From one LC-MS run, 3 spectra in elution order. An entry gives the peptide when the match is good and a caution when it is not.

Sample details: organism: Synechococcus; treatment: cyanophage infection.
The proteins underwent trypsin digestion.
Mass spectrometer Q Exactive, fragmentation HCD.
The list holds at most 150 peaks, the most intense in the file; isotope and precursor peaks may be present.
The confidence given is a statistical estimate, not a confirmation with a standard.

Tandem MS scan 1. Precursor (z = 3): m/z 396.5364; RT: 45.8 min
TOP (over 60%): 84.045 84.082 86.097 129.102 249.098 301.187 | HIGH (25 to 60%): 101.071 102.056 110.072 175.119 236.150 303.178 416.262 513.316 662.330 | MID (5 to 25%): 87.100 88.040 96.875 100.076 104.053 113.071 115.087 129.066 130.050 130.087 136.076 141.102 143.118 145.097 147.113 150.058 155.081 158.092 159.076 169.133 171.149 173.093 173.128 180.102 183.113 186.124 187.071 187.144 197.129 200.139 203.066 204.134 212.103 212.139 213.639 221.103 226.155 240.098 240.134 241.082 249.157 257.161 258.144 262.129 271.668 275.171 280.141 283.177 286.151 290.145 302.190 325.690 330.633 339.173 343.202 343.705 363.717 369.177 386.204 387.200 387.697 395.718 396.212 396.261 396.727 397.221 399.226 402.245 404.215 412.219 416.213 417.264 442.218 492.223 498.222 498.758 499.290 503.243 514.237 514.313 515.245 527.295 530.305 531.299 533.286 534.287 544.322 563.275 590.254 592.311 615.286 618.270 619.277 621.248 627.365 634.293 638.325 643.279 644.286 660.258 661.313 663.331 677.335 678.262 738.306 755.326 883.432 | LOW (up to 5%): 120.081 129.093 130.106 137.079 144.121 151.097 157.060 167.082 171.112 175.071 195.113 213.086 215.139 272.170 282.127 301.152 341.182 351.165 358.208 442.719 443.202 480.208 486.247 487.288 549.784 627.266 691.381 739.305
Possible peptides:
1) (cam)-AKEIADSDPGK - likely, 75%
2) AK(cam)EIADSDPGK - unlikely, 10%
Too few site-determining ions to place the modification firmly.
Precursor neutral mass: 1186.587 Da
Assignments (first sequence): y3 301.187 | Imm-L/I 86.097 | y1-H2O 129.102 | Imm-K-NH3 84.082 | Imm-E-H2O 84.045 | a1 101.071 | Imm-E 102.056 | y1 147.113 | y6 618.270 | y2 204.134 | b3 386.204 | b2-NH3 240.134 | Imm-D 88.040 | y5 503.243 | y3 iso1 302.190 | b4 499.290 | y1-NH3 130.087 | b1 129.066 | b2 257.161 | y2-H2O 186.124 | y3-H2O 283.177 | b3-NH3 369.177 | Imm-L/I iso1 87.100 | y4 416.213 | y6 iso1 619.277 | y1-H2O iso1 130.106 | y3++ 151.097 | a3 358.208

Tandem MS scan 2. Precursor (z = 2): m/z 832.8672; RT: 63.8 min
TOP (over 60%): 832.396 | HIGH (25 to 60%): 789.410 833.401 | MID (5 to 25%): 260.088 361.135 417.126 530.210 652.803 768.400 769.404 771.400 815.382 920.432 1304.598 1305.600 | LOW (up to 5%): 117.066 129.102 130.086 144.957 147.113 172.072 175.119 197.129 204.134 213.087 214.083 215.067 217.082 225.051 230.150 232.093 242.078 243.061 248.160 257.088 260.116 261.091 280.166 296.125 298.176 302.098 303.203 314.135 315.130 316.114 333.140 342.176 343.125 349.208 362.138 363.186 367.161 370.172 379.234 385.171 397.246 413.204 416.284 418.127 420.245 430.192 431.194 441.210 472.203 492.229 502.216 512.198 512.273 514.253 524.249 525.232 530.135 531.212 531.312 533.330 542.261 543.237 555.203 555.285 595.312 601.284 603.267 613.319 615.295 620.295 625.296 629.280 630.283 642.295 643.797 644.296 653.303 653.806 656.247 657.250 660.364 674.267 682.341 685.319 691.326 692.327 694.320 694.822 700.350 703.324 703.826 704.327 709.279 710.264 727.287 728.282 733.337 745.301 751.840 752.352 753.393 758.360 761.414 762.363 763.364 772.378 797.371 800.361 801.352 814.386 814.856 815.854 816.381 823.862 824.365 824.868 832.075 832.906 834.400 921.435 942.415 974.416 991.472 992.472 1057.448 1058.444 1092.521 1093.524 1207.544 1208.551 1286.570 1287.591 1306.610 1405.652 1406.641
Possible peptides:
1) (cam)-SDTPDTASAAAQEDTK - likely, 65%
2) SD(cam)TPDTASAAAQEDTK - unlikely, 5%
Too few site-determining ions to place the modification firmly.
Precursor neutral mass: 1663.720 Da
Assignments (first sequence): y13 1304.598 | b2 260.088 | y13 iso1 1305.600 | y9 920.432 | b3 361.135 | y13++ 652.803 | y8-H2O 815.382 | y7 762.363 | y10 991.472 | y6 691.326 | y14++ 703.324 | y13++ iso1 653.303 | y2 248.160 | precursor-H2O++ 823.862 | y11 1092.521 | b2-H2O 242.078 | y9 iso1 921.435 | precursor-H2O++ iso1 824.365 | DTP internal 314.135 | y14++ iso1 703.826 | y12 1207.544 | y10 iso1 992.472 | y13-H2O++ 643.797 | y14 1405.652 | y5 620.295 | y4 492.229 | y13 iso2 1306.610 | y14-H2O++ 694.320 | y11 iso1 1093.524 | y1 147.113 | AAAQ internal 342.176 | b6-H2O 656.247 | y13-H2O++ iso1 644.296 | y7 iso1 763.364 | b7-H2O 727.287 | DTP-H2O internal 296.125 | y8-H2O iso1 816.381 | a2 232.093 | PDTA internal 385.171 | a1 117.066 | y3 363.186 | y15-H2O++ 751.840 | a3 333.140 | b3 iso1 362.138 | y6 iso1 692.327 | b6 674.267 | y1-H2O 129.102 | b7 745.301 | b2 iso1 261.091 | y12 iso1 1208.551 | precursor-H2O++ iso2 824.868 | y14++ iso2 704.327 | y14-H2O++ iso1 694.822 | PDTAS internal 472.203 | y5-NH3 603.267 | y13++ iso2 653.806 | b3-H2O 343.125 | y2-H2O 230.150 | b10 974.416 | b6-H2O iso1 657.250 | b5-H2O 555.203 | y1-NH3 130.086

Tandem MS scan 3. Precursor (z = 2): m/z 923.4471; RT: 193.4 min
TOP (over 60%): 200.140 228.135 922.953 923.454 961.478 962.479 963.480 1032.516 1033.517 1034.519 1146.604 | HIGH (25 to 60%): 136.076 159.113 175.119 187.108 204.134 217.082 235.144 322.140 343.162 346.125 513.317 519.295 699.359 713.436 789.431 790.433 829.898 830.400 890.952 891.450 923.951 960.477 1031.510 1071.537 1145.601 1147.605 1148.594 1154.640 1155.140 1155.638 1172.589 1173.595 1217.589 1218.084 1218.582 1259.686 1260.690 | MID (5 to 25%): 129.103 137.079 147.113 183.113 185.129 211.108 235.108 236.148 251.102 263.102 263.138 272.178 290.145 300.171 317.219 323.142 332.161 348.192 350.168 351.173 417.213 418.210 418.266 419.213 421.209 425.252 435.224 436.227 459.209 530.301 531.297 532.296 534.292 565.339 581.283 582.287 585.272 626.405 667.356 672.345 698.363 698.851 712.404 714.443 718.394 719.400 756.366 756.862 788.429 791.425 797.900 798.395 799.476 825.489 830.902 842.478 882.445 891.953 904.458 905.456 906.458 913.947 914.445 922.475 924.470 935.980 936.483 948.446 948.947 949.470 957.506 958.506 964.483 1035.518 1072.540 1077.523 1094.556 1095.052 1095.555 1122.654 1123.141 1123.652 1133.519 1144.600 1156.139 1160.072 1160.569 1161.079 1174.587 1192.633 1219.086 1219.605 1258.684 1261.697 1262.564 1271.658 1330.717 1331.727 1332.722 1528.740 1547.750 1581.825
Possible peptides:
1) SVFDGM(ox)TEHLFFTLGK via the M+1 peak - probable, 90%
Elemental formula: C85H125N19O25S
Precursor neutral mass: 1844.880 Da (M+1 peak)
Order not shown by the fragments: S1-V2, G5-M6, T7-H9
Assignments: precursor++ iso1 923.454 | precursor++ 922.953 | y2 204.134 | precursor++ iso2 923.951 | a2 159.113 | y14++ iso1 830.400 | precursor-CH4SO++ 890.952 | b2 187.108 | precursor-CH4SO++ iso1 891.450 | y12++ iso1 699.359 | y14++ 829.898 | y1-H2O 129.103 | y4 418.266 | y3 317.219 | y12++ 698.851 | y1 147.113 | precursor-CH4SO++ iso2 891.953 | y6 712.404 | y5 565.339 | y14-CH4SO++ iso1 798.395 | y14-CH4SO++ 797.900 | y14++ iso2 830.902 | y10 1192.633 | y13++ 756.366 | precursor-H2O++ iso1 914.445 | precursor-H2O++ 913.947 | y13++ iso1 756.862 | b11-H2O 1262.564 | y7 825.489